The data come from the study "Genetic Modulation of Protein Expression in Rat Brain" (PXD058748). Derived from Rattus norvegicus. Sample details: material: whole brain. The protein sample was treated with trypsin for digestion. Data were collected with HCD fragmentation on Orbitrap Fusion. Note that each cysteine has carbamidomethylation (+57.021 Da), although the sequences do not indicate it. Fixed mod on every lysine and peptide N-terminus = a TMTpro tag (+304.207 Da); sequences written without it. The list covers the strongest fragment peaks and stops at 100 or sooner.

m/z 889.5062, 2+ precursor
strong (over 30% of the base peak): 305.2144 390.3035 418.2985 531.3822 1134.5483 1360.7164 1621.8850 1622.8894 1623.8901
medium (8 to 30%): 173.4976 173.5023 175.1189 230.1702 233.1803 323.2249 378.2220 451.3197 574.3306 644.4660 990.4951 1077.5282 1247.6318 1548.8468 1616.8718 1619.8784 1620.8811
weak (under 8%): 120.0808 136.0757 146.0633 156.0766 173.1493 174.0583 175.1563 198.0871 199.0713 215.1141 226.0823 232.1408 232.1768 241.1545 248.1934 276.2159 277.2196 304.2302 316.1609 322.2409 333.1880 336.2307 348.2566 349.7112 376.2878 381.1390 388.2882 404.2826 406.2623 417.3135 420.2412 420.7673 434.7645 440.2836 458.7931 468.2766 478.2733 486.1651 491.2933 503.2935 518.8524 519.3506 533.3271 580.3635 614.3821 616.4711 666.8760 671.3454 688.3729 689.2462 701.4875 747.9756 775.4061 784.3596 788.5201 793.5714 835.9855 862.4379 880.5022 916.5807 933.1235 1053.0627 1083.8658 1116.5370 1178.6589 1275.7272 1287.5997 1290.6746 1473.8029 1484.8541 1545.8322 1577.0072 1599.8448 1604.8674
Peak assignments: 418.2985 [b1], 1134.5483 [y13], 390.3035 [a1], 1360.7164 [y15], 531.3822 [b2], 305.2144 [tag ion], 1247.6318 [y14], 644.4660 [b3], 175.1189 [y1], 990.4951 [y11], 1077.5282 [y12], 574.3306 [y6], 862.4379 [y9], 333.1880 [y3], 775.4061 [y8], 701.4875 [b4], 215.1141 [y2-NH3], 880.5022 [precursor-H2O(2+)], 616.4711 [a3], 671.3454 [y7-NH3], 232.1408 [y2], 1116.5370 [y13-H2O], 503.2935 [y5], 316.1609 [y3-NH3], 916.5807 [b7], 1275.7272 [b11], 688.3729 [y7], 788.5201 [b5]
Call: ILLGSGASSNAGLTGR [confident]
Mods: only the fixed ones
Molecular formula: C69[13C]7H133N21[15N]2O25
Calculated mass: 1777.0019 Da
Bonds covered: 13 of 15
Protein: Tripartite motif-containing protein 46 (Trim46, A0A0G2JXN2)
Species: Rattus norvegicus
Neutral mass: 1776.998 Da
Order not fixed by the main ion series: G6-A7, G12-L13